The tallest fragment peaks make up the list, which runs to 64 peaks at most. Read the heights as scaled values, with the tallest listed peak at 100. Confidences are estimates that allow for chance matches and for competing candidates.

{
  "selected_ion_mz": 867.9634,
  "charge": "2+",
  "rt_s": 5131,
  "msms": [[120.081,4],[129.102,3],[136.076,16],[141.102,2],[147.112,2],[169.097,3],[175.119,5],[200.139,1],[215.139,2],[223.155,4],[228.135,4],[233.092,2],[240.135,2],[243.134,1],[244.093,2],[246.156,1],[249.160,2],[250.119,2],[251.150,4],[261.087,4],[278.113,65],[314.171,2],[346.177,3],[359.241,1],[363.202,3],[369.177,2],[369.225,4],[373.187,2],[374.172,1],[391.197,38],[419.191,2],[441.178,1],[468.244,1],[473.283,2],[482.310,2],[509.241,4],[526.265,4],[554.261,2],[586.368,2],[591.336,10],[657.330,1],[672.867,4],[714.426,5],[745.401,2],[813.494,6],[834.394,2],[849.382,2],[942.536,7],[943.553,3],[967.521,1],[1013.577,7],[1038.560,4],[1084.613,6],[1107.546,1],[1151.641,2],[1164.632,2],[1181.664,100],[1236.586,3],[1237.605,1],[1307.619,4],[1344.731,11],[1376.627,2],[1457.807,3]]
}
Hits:
- YNLYPAAEVQLNLAR 0.99
Modified residues: none; Calculated mass: 1733.9101 Da; Precursor error: +1.3 ppm; Matched intensity: 82%; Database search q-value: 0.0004; Neutral mass: 1733.912 Da
Annotated peaks:
- 136.076: imm. Y
- 141.102: int(PA-CO)
- 169.097: int(PA)
- 175.119: y1
- 200.139: int(NL-CO)
- 228.135: int(NL)
- 240.135: int(PAA)
- 246.156: y2
- 250.119: a2
- 261.087: b2-NH3
- 278.113: b2
- 359.241: y3
- 363.202: a3
- 369.177: int(PAAE)
- 373.187: b3-H2O
- 374.172: b3-NH3
- 391.197: b3
- 468.244: int(PAAEV)
- 473.283: y4
- 526.265: a4
- 554.261: b4
- 586.368: y5
- 591.336: y11²⁺
- 672.867: y12²⁺
- 714.426: y6
- 813.494: y7
- 942.536: y8
- 1013.577: y9
- 1084.613: y10
- 1164.632: y11-NH3
- 1181.664: y11
- 1344.731: y12
- 1457.807: y13

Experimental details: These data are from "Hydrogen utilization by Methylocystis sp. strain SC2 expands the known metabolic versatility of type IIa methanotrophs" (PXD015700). Species of origin: Methylocystis hydrogenophila. Recorded for this sample: strain: SC2; material: cells. The digest was prepared with trypsin. Recorded on Q Exactive.